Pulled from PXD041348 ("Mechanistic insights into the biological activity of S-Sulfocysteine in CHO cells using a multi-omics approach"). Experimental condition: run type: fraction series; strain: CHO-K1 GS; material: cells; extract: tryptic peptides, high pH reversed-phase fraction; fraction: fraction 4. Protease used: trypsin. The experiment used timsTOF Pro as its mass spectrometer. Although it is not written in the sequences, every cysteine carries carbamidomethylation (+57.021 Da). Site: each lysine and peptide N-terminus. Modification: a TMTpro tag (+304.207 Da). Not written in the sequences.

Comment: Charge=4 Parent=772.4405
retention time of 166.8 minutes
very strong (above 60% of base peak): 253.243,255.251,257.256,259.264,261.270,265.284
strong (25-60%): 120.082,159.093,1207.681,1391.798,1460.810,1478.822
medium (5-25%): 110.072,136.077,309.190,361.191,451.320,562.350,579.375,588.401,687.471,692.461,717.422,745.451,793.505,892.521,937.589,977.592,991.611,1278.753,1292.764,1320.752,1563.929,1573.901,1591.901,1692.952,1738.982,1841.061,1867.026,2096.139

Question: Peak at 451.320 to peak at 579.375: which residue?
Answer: For a gap of 128.055, the match is glutamine (Q), with residue mass 128.059.

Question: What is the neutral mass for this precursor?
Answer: With 1.00728 as the proton mass, (m/z − 1.00728) × 4 = 3085.733 Da.

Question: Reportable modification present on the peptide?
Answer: None to report.

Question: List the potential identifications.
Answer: LVAVPHGNDIASLFELDPTTLQK (near certain)

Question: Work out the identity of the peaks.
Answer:
* 451.32 = y1
* 579.38 = y2
* 692.46 = y3
* 793.51 = y4
* 991.61 = y6
* 588.40 = b3
* 687.47 = b4
* 1207.68 = b9
* 1320.75 = b10
* 1391.80 = b11
* 1478.82 = b12
* 1591.90 = b13
* 1738.98 = b14
* 2096.14 = b17
* 562.35 = y2-NH3
* 1460.81 = b12-H2O
* 1573.90 = b13-H2O
* 1292.76 = a10
* 110.07 = Imm-H
* 120.08 = Imm-F